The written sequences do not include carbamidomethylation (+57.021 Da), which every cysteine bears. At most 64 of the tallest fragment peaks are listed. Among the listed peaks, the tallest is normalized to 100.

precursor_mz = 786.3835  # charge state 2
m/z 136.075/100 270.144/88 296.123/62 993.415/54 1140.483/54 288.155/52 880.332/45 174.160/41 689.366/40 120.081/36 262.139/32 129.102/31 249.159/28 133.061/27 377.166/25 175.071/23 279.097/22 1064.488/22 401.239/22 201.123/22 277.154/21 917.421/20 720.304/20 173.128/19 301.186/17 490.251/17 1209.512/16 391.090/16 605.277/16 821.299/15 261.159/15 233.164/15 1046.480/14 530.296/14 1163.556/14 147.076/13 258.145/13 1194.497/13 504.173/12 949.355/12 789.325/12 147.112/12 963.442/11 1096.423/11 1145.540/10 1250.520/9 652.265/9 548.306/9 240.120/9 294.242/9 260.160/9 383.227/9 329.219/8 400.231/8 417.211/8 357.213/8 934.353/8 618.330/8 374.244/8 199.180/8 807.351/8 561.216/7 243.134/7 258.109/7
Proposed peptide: TVGVTSGEADFVLYN [confident]
Molecular formula: C70H106N16O25 | Error: +0.6 ppm | Taxon: Candida albicans | Observed mass: 1570.752 Da | Peptide ends: one end was not made by the enzyme | Residues whose order the peaks leave open: T1-V2, T5-D10
Peak labels:
| m/z | ion |
|---|---|
| 133.061 | y1+ |
| 296.123 | y2+ |
| 201.123 | b2+ |
| 258.145 | b3+ |
| 357.213 | b4+ |
| 917.421 | b10+ |
| 1064.488 | b11+ |
| 1163.556 | b12+ |
| 279.097 | y2-NH3+ |
| 1046.480 | b11-H2O+ |
| 1145.540 | b12-H2O+ |
| 173.128 | a2+ |
| 329.219 | a4+ |
| 258.109 | GEA internal |
| 270.144 | VTS-H2O internal |
| 288.155 | VTS internal |
| 120.081 | immonium F |
| 136.075 | immonium Y |

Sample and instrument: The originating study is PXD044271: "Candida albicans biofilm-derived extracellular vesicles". Species of origin: Candida albicans. Sample details: strain: SC5314; material: biofilm-derived extracellular vesicles; medium: RPMI 1640 with HEPES; time: 48 h biofilm growth. The protease here was trypsin. Data were collected on Q Exactive HF.